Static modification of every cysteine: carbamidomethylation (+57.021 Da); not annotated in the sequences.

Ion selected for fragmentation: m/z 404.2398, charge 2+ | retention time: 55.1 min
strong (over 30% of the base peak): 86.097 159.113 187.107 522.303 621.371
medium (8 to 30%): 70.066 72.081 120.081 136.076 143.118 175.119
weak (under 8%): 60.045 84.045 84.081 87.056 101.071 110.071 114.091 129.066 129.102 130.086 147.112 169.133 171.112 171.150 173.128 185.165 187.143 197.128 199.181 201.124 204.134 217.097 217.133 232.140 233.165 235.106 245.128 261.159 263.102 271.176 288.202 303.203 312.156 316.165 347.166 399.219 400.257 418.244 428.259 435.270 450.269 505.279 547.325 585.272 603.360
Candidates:
1. SVVSFLR [very strong]
Formula: C37H62N10O10 | Intensity explained: 72% | Cleavages seen: 5 of 6 | Source protein: GH18 domain-containing protein (A0A7M7H5J4) | Precursor neutral mass: 806.465 Da
Interpreted peaks:
y1: 175.12
y2: 288.20
y3: 435.27
y4: 522.30
y5: 621.37
b2: 187.11
y2-17: 271.18
y3-17: 418.24
y4-17: 505.28
y5-18: 603.36
a1: 60.05
a2: 159.11
int. SF-18: 217.10
int. FL-28: 233.17
int. SF: 235.11
int. FL: 261.16
imm. V: 72.08
imm. L/I: 86.10
imm. F: 120.08

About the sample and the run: The sample comes from Nasonia vitripennis. Enzyme: trypsin. Data were collected on Q Exactive HF.